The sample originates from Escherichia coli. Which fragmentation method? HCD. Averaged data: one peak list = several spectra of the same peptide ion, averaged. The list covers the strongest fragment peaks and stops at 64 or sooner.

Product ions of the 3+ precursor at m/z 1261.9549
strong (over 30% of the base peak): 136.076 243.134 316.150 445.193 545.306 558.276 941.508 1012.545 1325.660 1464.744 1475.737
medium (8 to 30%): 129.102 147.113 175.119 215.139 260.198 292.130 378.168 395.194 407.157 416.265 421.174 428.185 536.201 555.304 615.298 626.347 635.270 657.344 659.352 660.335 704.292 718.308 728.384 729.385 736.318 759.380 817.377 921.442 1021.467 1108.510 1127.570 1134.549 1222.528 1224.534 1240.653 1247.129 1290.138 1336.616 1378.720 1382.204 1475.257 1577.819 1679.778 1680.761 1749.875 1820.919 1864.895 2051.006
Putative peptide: VDYQESLWLASGWVVETAGDISHLDAPALDELQR
Confidence in the match: firm, 99%
PTMs: none; Formula: C169H255N43O56; Bond coverage: 19 of 33; Protein: Probable phosphoglycerate mutase GpmB (gpmB, P0A7A2); Location: 182-215; Residues whose order the peaks leave open: V1-Y3, Q4-E5, S6-L7, S11-V15, E16-T17, G19-D20, S22-H23, P27-L29, L32-Q33
Matched peaks: y1 175.12, y3 416.27, y4 545.31, y5 660.34, y8 941.51, y9 1012.55, y10 1127.57, y11 1240.65, y13 1464.74, y14 1577.82, y16 1749.88, y17 1820.92, y19 2051.01, y24(2+) 1290.14, y25(2+) 1325.66, y26(2+) 1382.20, y27(2+) 1475.26, b3 378.17, b5 635.27, b8 1021.47, b9 1134.55, b6-H2O 704.29, b7-H2O 817.38, int. EL-CO 215.14, int. EL 243.13, int. YQ 292.13, int. DIS 316.15, int. DYQ 407.16, int. YQE 421.17, int. DYQE 536.20, imm(Y) 136.08, y27(2+) 13C 1475.74